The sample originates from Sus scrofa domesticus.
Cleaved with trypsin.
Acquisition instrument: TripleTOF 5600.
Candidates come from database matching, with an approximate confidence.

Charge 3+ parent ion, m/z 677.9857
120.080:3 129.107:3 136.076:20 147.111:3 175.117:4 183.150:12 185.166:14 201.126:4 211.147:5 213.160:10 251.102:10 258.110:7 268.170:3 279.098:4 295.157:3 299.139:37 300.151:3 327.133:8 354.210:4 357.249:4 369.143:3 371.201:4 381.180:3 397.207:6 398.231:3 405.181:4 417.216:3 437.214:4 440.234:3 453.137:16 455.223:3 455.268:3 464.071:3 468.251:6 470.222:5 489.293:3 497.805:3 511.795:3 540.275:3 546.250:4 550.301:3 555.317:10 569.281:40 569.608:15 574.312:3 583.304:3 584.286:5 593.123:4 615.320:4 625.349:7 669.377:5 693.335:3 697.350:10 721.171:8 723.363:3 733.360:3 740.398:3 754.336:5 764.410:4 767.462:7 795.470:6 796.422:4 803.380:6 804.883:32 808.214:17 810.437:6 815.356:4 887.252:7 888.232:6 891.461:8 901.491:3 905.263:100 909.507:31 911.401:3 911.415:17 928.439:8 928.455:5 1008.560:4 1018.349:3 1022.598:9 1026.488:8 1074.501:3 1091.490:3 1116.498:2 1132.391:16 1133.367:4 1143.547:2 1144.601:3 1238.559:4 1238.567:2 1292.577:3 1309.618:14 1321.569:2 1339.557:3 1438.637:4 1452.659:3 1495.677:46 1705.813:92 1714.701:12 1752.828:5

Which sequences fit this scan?
YYPLGEAFYPGPEC[Carbamidomethyl]GRR (prob. 0.99)

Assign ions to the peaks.
120.080: imm(F) | 136.076: imm(Y) | 175.117: y1 | 258.110: GEA internal | 299.139: a2 | 327.133: b2 | 397.207: PLGE internal | 546.250: y9²⁺ | 804.883: y14²⁺ | 911.415: y8-NH3 | 928.439: y8 | 1091.490: y9 | 1238.567: y10 | 1292.577: y11-NH3 | 1309.618: y11 | 1438.637: y12 | 1495.677: y13 | 1705.813: y15

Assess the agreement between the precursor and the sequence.
We calculate m/z 677.9842, so the error is +2.2 ppm.

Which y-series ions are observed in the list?
y1, y8, y9, y10, y11, y12, y13, y14 and y15.

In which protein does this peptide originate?
Fc gamma binding protein (FCGBP, A0A8D1ZJ65), residues 1954 to 1970; number of other genes with the same peptide: 3.

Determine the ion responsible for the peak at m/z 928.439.
The ion observed at m/z 928.439 is y8. It represents the last 8 residues (PGPECGRR), charge 1+.